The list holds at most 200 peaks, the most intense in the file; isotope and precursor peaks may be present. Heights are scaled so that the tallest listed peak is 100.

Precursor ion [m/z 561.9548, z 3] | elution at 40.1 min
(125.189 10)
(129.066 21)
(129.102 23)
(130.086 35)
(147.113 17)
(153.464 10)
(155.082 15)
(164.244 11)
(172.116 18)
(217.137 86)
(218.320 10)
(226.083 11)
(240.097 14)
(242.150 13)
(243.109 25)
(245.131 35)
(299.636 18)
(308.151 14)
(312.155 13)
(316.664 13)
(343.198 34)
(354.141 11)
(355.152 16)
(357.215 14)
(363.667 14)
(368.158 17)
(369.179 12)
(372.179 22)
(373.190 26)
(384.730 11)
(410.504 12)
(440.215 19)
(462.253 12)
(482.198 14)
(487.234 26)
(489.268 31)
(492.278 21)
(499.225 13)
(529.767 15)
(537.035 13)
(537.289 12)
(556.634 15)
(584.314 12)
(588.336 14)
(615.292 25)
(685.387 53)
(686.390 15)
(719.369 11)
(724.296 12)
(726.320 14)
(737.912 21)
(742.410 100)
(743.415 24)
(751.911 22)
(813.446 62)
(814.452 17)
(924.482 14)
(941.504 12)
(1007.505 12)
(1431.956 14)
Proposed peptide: MIQNQQQAGPVDQVK 99%
Calculated mass: 1682.8410 Da; Precursor mass error: +0.9 ppm; Share of listed intensity explained: 66%; Cleavages seen: 11 of 14; Organism: Trichoplusia ni; Precursor neutral mass: 1682.843 Da
Fragment ions: {"742.410": "y7", "217.137": "a2", "813.446": "y8", "685.387": "y6", "245.131": "b2", "130.086": "y1-17", "343.198": "y6^2", "489.268": "y4", "373.190": "b3", "487.234": "b4", "243.109": "internal QN", "615.292": "b5", "743.415": "y7 M+1", "129.102": "y1-18", "129.066": "internal AG", "440.215": "internal PVDQ", "147.113": "y1", "814.452": "y8 M+1", "686.390": "y6 M+1", "155.082": "internal GP", "357.215": "y3-17", "726.320": "b6-17", "588.336": "y5", "924.482": "y9-17", "242.150": "internal IQ", "312.155": "internal PVD", "499.225": "internal QNQQ", "369.179": "internal GPVD", "941.504": "y9", "462.253": "y9-18^2"}

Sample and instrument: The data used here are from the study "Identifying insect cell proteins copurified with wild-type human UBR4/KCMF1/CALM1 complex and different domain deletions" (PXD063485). The sample under study is from Trichoplusia ni. Experimental condition: strain: High Five cells; material: purified recombinant human UBR4/KCMF1/CALM1 complex with copurified insect proteins; extract: HisTrap affinity and size-exclusion purification. The protease used was trypsin. MS2 spectra: HCD, acquired on Orbitrap Exploris 480.